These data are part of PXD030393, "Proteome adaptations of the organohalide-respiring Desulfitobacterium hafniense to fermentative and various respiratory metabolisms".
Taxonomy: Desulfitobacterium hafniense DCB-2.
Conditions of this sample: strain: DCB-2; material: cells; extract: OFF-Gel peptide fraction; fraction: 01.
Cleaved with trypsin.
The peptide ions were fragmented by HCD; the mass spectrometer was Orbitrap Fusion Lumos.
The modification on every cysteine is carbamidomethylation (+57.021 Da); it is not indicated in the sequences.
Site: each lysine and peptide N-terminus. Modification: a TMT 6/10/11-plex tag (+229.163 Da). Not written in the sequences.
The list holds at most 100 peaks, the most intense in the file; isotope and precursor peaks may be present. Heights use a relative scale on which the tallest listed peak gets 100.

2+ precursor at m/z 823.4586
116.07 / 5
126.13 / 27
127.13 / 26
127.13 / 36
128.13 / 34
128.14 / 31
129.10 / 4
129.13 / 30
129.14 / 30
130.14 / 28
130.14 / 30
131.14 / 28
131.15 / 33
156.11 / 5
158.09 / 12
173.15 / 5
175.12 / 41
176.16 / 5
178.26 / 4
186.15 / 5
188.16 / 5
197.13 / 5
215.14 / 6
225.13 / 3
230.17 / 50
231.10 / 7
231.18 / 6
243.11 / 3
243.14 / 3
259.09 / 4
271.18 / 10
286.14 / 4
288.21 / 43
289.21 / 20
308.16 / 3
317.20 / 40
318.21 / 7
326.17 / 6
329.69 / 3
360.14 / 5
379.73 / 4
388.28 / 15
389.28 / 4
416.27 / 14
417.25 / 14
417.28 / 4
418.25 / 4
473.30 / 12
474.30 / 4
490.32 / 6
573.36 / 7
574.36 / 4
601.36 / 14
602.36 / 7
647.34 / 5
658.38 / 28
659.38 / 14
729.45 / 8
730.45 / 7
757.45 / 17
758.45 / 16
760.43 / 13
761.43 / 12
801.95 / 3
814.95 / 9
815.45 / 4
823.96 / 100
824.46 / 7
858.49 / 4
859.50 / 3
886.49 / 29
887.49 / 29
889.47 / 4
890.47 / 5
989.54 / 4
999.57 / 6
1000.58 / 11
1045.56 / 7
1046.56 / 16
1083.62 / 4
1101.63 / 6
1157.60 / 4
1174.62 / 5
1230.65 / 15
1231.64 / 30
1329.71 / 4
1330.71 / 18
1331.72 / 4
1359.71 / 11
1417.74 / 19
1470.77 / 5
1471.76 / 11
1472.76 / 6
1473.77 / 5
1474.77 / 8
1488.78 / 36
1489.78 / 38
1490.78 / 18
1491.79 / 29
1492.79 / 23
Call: SVGQGVELTEELR [firm, 99%]
PTMs: only the fixed ones
Precursor mass error: +8.6 ppm
Intensity explained: 64%
Bond coverage: 11 of 12
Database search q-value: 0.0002
Protein's organism: Desulfitobacterium hafniense
Order not shown by the fragments: T9-E10
Assignments: tag reporter = 126.13 | tag reporter = 127.13 | tag reporter = 127.13 | tag reporter = 128.13 | tag reporter = 128.14 | tag reporter = 129.13 | tag reporter = 129.14 | tag reporter = 130.14 | tag reporter = 130.14 | tag reporter = 131.14 | tag reporter = 131.15 | y1-NH3 = 158.09 | y1 = 175.12 | internal LT-H2O = 197.13 | internal LT = 215.14 | internal EL-H2O = 225.13 | cleaved tag = 230.17 | internal TE = 231.10 | cleaved tag isotope = 231.18 | internal GQG = 243.11 | internal EL = 243.14 | internal EE = 259.09 | y2-NH3 = 271.18 | internal GVE = 286.14 | y2 = 288.21 | y2 isotope = 289.21 | b1 = 317.20 | b1 isotope = 318.21 | internal TEE = 360.14 | a2 = 388.28 | a2 isotope = 389.28 | b2 = 416.27 | y3 = 417.25 | b2 isotope = 417.28 | y3 isotope = 418.25 | b3 = 473.30 | b3 isotope = 474.30 | a4 = 573.36 | a4 isotope = 574.36 | b4 = 601.36 | b4 isotope = 602.36 | y5 = 647.34 | b5 = 658.38 | b5 isotope = 659.38 | a6 = 729.45 | a6 isotope = 730.45 | b6 = 757.45 | b6 isotope = 758.45 | y6 = 760.43 | y6 isotope = 761.43 | a7 = 858.49 | a7 isotope = 859.50 | b7 = 886.49 | b7 isotope = 887.49 | y7 = 889.47 | b8 = 999.57 | y9 = 1045.56 | y12 = 1329.71